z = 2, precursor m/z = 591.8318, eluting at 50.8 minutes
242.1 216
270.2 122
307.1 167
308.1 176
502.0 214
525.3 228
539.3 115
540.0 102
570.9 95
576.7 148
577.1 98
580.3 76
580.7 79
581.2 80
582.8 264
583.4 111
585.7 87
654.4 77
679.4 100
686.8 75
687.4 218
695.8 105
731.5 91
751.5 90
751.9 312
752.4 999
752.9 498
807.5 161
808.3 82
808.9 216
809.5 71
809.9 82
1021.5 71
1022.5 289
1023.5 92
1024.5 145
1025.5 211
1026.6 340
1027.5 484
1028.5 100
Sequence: [+304.2071]-FQVGANSR, probability 90%
Calculated mass: 1181.6478 Da
Share of listed intensity explained: 9%
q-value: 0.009
Order taken from the database: G4-A5, N6-R8
Fragment assignments: 580.3 [b2]; 582.8 [p-H2O^2]; 679.4 [b3]; 731.5 [y7]; 807.5 [b5]

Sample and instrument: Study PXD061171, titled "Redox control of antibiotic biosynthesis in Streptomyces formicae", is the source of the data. Taxonomy: Streptomyces formicae. Sample details: material: whole-cell biomass; medium: SFM agar; time: 5 days growth. The digestion used trypsin. Note that the data were acquired on Orbitrap Eclipse with CID fragmentation. Low-resolution MS/MS; allow 0.5 m/z on fragment masses.